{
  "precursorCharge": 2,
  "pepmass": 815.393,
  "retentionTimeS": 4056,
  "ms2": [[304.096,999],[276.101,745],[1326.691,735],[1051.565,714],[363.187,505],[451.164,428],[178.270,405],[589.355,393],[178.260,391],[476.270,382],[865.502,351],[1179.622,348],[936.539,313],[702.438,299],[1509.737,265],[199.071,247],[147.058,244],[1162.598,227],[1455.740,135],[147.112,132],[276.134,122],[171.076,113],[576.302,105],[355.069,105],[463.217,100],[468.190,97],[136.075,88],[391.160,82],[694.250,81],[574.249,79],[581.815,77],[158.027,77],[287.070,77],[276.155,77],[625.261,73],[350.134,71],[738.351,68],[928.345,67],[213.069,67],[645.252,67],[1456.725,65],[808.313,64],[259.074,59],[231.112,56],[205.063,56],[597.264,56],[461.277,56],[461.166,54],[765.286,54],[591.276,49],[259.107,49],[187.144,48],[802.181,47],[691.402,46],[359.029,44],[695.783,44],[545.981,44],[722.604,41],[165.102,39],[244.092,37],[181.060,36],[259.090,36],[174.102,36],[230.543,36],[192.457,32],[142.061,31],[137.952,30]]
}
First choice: C(pam)EFQDAYILLSEK [90%]
Modifications: propionamide on C1
Calculated mass: 1628.7756 Da
Backbone bonds with an ion: 12 of 12
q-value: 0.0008
From protein: 60 kDa heat shock protein, mitochondrial (A0A2I3MCE5)
Residues: 237-249
Residues the ladder does not order: none
Peak labels: immonium Y 136.075, a1 147.058, y1 147.112, internal QD 244.092, a2 276.101, internal FQ 276.134, y2 276.155, b2 304.096, internal DAY 350.134, y3 363.187, internal FQD 391.160, b3 451.164, internal AYIL 461.277, internal DAYI 463.217, y4 476.270, y5 589.355, b5 694.250, y6 702.438, b6 765.286, y7 865.502, b7 928.345, y8 936.539, y9 1051.565, y10-17 1162.598, y10 1179.622, y11 1326.691, y12 1455.740

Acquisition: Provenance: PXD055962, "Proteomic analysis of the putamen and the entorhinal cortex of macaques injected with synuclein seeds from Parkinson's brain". Baboons were injected in the striatum with small or large alpha-synuclein proteopathic seeds purified from Parkinson's disease brains to study prion-like spreading in primates. Proteomics of the putamen (local) and entorhinal cortex (distant) was performed to assess temporal and spatial responses to seed injection. Sample details: organism: Papio (baboon). Protein cleavage by trypsin. For these measurements the instrument was Orbitrap Fusion Lumos and fragmentation was done by HCD.